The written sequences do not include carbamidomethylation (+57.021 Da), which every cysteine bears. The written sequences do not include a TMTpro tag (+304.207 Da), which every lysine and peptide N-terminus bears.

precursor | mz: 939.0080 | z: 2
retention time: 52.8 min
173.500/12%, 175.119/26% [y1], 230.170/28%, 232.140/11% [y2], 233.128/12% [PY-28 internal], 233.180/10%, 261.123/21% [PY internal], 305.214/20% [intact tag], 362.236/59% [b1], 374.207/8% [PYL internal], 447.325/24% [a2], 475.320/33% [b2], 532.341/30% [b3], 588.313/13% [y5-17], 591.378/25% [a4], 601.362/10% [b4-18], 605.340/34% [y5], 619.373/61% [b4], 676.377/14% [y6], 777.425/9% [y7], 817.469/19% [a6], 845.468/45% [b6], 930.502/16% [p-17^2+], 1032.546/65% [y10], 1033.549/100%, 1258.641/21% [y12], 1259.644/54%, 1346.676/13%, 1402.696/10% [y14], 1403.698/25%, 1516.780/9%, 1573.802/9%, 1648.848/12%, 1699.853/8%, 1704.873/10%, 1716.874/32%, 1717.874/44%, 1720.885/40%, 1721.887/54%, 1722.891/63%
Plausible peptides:
1. GLGSPEPGTTAPYLGR 99%
Modified residues: only the fixed ones; Formula: C77[13C]7H134N20[15N]2O26; Calculated monoisotopic mass: 1876.0015 Da; Precursor mass error: -0.0 ppm; Protein's organism: Rattus norvegicus; Neutral mass: 1876.001 Da; Order taken from the database: P5-E6, P7-T9, P12-L14

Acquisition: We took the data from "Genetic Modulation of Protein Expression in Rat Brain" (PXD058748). The sample derives from Rattus norvegicus. The sample: material: whole brain. The peptides result from digestion with trypsin. Acquisition details: instrument Orbitrap Fusion, fragmentation HCD.